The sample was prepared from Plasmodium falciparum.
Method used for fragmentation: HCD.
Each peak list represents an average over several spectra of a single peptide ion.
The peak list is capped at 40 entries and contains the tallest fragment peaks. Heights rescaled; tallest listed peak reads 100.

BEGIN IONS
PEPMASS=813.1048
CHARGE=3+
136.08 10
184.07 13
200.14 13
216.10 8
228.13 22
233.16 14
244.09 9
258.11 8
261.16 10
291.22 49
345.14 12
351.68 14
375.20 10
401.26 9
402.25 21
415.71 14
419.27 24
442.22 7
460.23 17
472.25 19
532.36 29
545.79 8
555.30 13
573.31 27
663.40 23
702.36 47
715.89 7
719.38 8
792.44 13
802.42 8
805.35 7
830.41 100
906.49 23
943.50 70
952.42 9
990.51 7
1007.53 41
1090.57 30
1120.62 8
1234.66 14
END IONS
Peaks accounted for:
- 291.22: y1 +K(+144.10)
- 419.27: y2 +Q
- 532.36: y3 +L
- 663.40: y4 +M
- 792.44: y5 +E
- 906.49: y6 +N
- 1007.53: y7 +T
- 1120.62: y8 +I
- 1234.66: y9 +N
- 460.23: b3 +(+144.10)-NNS
- 573.31: b4 +L
- 702.36: b5 +E
- 830.41: b6 +Q
- 943.50: b7 +L
- 1090.57: b8 +F
- 401.26: y2-H2O
- 402.25: y2-NH3
- 990.51: y7-NH3
- 442.22: b3-H2O
- 555.30: b4-H2O
- 802.42: a6
- 200.14: int(IN-CO)
- 216.10: int(TN)
- 228.13: int(IN)
- 233.16: int(LF-CO)
- 244.09: int(NE)
- 258.11: int(EQ)
- 261.16: int(LF)
- 345.14: int(TNE)
- 375.20: int(FIN)
Rank 1: (+144.10)-NNSLEQLFINITNEMLQK(+144.10) (0.99)
Modifications: an iTRAQ 4-plex tag on the N-terminus and an iTRAQ 4-plex tag on K18 | Formula: C101[13C]6H177N27[15N]2O33S | Monoisotopic mass: 2436.2926 Da | Backbone bonds with an ion: 15 of 17 | Source protein: Myosin-A (MyoA, Q8IDR3) | Protein positions: 478-495 | Species: Plasmodium falciparum | Residues the ladder does not order: N1-S3